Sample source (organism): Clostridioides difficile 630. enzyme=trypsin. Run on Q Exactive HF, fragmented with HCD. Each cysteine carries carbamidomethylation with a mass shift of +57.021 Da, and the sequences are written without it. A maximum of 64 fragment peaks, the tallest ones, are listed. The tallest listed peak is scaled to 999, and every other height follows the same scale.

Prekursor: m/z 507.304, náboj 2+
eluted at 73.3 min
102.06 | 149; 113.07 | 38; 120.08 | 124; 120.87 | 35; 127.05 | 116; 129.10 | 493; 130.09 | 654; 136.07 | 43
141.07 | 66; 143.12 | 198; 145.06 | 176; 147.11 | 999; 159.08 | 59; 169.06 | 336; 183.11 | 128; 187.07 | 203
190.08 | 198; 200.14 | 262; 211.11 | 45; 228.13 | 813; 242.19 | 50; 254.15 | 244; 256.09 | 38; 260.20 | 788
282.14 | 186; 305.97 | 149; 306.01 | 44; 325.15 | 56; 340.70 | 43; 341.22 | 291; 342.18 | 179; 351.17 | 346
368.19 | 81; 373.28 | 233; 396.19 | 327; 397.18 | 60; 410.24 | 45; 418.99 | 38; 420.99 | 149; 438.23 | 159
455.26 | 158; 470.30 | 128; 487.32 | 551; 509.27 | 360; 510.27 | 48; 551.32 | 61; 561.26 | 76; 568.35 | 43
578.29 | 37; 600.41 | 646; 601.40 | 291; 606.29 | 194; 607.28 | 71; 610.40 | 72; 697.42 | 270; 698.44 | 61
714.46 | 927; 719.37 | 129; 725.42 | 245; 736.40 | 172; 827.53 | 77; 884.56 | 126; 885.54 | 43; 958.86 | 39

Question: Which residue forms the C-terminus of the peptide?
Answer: K, that is, lysine.

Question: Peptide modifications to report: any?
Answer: Negative.

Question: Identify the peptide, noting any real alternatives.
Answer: EGLNLNILK - very high, 99%

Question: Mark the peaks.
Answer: a1 (102.06), y1-18 (129.10), y1-17 (130.09), y1 (147.11), a2 (159.08), b2-18 (169.06), b2 (187.07), internal LN-28 (200.14), internal LN (228.13), y2-18 (242.19), y2 (260.20), b3-18 (282.14), internal LNL (341.22), internal NLN (342.18), y3 (373.28), b4-18 (396.19), b4-17 (397.18), internal LNLN (455.26), y4-17 (470.30), y4 (487.32), b5-18 (509.27), y5 (600.41), y6-17 (697.42), y6 (714.46), b7-18 (736.40), y7 (827.53), y8 (884.56)

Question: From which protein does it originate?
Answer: cysteine desulfurase (CD630_36700, Q181S2), residues 214 to 222.

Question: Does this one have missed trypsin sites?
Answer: No, none.